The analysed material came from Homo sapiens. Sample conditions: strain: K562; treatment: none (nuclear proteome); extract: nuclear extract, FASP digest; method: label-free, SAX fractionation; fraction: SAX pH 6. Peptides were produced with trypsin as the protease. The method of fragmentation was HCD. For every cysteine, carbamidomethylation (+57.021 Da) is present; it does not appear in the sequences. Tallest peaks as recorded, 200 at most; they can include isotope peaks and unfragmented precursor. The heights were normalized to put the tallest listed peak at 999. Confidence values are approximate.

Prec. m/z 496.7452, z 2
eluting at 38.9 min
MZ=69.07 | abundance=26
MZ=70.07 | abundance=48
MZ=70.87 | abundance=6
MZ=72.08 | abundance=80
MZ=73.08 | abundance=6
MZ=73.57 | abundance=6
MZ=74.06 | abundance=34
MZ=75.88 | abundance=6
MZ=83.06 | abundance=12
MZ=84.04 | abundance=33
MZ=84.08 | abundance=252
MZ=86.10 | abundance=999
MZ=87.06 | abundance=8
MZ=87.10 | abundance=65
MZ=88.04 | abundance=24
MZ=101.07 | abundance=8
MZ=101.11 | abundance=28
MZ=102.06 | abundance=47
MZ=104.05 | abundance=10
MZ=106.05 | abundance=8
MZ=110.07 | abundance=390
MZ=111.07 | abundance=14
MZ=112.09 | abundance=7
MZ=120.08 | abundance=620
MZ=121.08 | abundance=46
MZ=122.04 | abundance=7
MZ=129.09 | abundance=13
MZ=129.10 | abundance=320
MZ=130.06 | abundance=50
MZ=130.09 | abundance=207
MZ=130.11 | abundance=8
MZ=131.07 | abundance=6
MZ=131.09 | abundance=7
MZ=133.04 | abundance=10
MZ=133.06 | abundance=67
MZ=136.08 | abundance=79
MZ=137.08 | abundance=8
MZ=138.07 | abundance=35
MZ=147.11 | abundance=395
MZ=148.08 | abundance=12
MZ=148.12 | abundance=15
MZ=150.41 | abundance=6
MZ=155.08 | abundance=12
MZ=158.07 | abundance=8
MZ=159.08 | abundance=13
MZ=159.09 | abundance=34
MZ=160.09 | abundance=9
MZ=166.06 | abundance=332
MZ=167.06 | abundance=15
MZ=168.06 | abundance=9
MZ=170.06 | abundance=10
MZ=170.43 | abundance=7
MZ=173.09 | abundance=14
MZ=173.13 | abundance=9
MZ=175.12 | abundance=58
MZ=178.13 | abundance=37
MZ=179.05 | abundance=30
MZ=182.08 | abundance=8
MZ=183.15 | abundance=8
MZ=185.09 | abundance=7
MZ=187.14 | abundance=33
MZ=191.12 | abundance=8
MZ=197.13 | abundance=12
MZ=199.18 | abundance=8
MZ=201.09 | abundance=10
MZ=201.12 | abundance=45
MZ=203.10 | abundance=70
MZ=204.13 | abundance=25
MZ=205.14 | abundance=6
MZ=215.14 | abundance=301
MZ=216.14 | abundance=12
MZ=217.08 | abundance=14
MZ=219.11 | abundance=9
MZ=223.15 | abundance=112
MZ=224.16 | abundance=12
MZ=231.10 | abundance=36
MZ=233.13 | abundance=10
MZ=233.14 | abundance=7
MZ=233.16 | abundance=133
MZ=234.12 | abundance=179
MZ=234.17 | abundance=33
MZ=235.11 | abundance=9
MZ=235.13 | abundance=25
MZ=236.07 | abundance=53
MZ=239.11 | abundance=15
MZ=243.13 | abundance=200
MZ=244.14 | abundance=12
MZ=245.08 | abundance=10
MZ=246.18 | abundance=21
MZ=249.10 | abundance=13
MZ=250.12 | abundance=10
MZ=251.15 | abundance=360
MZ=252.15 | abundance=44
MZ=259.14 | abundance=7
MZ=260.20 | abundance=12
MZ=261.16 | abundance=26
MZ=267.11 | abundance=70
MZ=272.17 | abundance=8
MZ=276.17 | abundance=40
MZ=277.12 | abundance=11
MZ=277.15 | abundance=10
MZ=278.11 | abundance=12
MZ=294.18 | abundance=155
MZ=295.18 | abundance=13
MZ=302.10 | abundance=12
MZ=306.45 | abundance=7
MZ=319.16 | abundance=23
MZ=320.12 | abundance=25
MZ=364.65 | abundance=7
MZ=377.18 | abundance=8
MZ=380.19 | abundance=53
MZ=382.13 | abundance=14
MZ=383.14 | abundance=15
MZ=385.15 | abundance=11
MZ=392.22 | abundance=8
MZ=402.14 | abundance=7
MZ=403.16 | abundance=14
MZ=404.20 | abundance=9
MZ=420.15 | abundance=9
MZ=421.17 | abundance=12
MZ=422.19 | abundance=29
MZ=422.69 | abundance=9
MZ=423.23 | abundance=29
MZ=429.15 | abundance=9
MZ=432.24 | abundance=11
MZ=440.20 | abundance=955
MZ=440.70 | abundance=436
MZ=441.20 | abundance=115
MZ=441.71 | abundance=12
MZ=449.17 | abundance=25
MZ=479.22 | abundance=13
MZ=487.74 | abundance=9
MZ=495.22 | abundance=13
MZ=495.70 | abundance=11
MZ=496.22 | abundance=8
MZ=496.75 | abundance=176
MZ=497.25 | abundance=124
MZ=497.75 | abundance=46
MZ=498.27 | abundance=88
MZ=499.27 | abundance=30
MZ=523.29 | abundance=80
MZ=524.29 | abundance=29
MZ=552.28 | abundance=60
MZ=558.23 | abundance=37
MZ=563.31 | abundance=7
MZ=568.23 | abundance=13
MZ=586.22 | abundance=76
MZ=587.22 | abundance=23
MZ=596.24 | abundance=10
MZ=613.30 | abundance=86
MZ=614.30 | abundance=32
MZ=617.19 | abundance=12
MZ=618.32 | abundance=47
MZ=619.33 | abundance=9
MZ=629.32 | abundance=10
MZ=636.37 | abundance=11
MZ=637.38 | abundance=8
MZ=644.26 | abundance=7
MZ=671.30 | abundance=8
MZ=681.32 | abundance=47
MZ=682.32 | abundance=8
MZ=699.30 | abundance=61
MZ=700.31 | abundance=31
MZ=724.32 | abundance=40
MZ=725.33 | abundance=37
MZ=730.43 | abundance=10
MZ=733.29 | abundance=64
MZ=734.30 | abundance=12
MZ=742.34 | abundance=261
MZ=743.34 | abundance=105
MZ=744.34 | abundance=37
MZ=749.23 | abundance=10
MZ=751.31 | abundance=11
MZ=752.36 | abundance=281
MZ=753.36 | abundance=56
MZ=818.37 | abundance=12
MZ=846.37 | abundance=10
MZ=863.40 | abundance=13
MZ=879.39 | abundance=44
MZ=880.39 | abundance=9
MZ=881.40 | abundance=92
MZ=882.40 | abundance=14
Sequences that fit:
1. IHEN[+0.9840]GFFK | 98%
Mods: deamidation on N4; Theoretical neutral mass: 991.4763 Da; Error: -0.5 ppm; Explained intensity: 64%; Measured neutral mass: 991.476 Da; Order not shown by the fragments: N4-F6
Fragment assignments: imm. L/I at 86.10; y7++ at 440.20; imm. F at 120.08; y7++ iso1 at 440.70; y1 at 147.11; imm. H at 110.07; b2 at 251.15; y1-H2O at 129.10; y6 at 742.34; imm. K-NH3 at 84.08; y1-NH3 at 130.09; precursor++ at 496.75; y2 at 294.18; precursor++ iso1 at 497.25; y7++ iso2 at 441.20; a2 at 223.15; y6 iso1 at 743.34; y5 at 613.30; int(HE) at 267.11; imm. L/I iso1 at 87.10; b6 at 699.30; b3 at 380.19; imm. E at 102.06; precursor++ iso2 at 497.75; imm. F iso1 at 121.08; b2 iso1 at 252.15; y7 at 879.39; y2-H2O at 276.17; y6-H2O at 724.32; y6-H2O iso1 at 725.33; y6 iso2 at 744.34; imm. E-H2O at 84.04; y5 iso1 at 614.30; b6 iso1 at 700.31; imm. K at 101.11; int(EN[+0.9840]GF) at 449.17; int(N[+0.9840]GF) at 320.12; y1 iso1 at 148.12; int(HE-CO) at 239.11; int(EN[+0.9840]-CO) at 217.08; imm. H iso1 at 111.07; int(HEN[+0.9840]) at 382.13; y2 iso1 at 295.18; int(HE-H2O) at 249.10; int(EN[+0.9840]G) at 302.10; a2 iso1 at 224.16; y7++ iso3 at 441.71; int(EN[+0.9840]) at 245.08; b7 at 846.37; y2-NH3 at 277.15; y7 iso1 at 880.39; precursor-H2O++ at 487.74; y1-H2O iso1 at 130.11; b2-H2O at 233.14; y1-NH3 iso1 at 131.09